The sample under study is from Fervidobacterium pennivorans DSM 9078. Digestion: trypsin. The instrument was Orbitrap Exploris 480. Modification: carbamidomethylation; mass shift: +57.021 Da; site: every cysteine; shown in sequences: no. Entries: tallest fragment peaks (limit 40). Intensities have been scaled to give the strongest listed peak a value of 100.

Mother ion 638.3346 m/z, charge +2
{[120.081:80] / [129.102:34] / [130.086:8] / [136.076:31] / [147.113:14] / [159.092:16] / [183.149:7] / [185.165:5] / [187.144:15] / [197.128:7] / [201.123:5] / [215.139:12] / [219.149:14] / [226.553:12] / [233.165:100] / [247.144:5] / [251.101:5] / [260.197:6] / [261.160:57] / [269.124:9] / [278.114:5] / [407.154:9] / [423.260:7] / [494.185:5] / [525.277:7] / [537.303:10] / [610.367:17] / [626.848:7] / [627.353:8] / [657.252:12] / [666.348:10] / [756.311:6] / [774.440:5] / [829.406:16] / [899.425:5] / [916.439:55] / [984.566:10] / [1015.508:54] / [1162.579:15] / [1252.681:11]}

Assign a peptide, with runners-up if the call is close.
{"IFVSYENYIK": "very strong"}

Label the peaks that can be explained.
147.113 y(1) | 260.197 y(2) | 423.260 y(3) | 537.303 y(4) | 666.348 y(5) | 829.406 y(6) | 916.439 y(7) | 1015.508 y(8) | 1162.579 y(9) | 261.160 b(2) | 129.102 y(1)-H2O | 130.086 y(1)-NH3 | 233.165 a(2) | 219.149 int. FV-CO | 247.144 int. FV | 251.101 int. SY | 278.114 int. NY | 407.154 int. YEN | 494.185 int. SYEN | 120.081 F immonium | 136.076 Y immonium

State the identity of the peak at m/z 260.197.
The identity of the m/z 260.197 peak is y(2): the last 2 residues (IK), charge 1+.

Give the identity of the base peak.
m/z 233.165 is due to a(2), that is, the first 2 residues (IF), charge 1+, minus CO.